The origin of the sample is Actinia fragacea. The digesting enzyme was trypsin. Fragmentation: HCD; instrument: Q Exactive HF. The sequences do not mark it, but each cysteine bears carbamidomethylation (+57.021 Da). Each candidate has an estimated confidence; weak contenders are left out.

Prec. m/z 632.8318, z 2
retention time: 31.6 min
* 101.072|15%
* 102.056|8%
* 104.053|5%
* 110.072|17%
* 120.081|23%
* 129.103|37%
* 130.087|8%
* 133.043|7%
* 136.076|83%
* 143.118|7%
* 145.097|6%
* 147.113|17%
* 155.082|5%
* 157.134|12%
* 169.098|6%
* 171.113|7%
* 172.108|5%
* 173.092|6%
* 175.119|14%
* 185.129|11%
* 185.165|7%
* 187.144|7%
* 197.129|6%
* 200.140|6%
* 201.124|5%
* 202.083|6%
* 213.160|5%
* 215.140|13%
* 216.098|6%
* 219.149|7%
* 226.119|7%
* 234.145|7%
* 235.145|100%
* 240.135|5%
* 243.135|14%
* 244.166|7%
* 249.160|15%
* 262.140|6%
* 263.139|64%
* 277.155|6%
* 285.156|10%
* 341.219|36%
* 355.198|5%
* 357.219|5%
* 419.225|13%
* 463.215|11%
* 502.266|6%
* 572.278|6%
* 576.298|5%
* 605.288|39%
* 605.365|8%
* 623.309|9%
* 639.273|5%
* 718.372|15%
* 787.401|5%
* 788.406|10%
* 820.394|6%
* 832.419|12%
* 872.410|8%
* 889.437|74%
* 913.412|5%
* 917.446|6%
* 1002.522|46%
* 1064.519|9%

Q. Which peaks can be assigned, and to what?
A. immonium E 102.056; y1-18 129.103; y1-17 130.087; immonium Y 136.076; internal IG-28 143.118; y1 147.113; internal IG 171.113; y2 234.145; a2 235.145; internal YI-28 249.160; b2 263.139; internal YI 277.155; internal IGN 285.156; y4 419.225; y6 605.288; y7 718.372; y8 832.419; y9-17 872.410; y9 889.437; y10 1002.522

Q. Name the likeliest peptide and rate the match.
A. VYIGNLGENASK (firm)